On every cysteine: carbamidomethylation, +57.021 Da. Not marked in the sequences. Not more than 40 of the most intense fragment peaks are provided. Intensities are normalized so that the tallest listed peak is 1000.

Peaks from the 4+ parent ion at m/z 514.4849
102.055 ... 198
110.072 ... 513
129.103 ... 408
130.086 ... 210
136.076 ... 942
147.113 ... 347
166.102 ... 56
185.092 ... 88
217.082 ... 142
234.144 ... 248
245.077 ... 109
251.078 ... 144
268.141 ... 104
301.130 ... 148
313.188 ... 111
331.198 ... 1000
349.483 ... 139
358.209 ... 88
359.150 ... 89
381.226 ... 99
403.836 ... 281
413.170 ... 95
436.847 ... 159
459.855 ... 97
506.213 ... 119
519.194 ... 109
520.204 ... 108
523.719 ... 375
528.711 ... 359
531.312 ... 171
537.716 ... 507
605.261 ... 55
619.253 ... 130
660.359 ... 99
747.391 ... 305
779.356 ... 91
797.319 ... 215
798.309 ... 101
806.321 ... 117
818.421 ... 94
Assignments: 147.113 y1, 234.144 y2, 331.198 y3, 166.102 y3(2+), 531.312 y5, 660.359 y6, 747.391 y7, 818.421 y8, 245.077 b2, 519.194 b4, 537.716 b9(2+), 619.253 b10(2+), 413.170 b10(3+), 436.847 b11(3+), 806.321 b14(2+), 129.103 y1-H2O, 130.086 y1-NH3, 313.188 y3-H2O, 528.711 b9-H2O(2+), 797.319 b14-H2O(2+), 217.082 a2, 185.092 PS internal, 301.130 HY internal, 102.055 imm(E), 110.072 imm(H), 136.076 imm(Y)
Best match: N[+0.9840]EHHHGHSHYASESLPSK, 0.99
Mass error: +5.6 ppm | Share of listed intensity explained: 78% | Bonds covered: 11 of 17 | Protein: Metal cation symporter ZIP14 (SLC39A14, Q15043) | Species: Homo sapiens

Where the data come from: Sample species: Homo sapiens. Sample conditions: method: Q Exactive, LC-MS/MS. Enzyme used for proteolysis: trypsin. Fragmentation mode: HCD.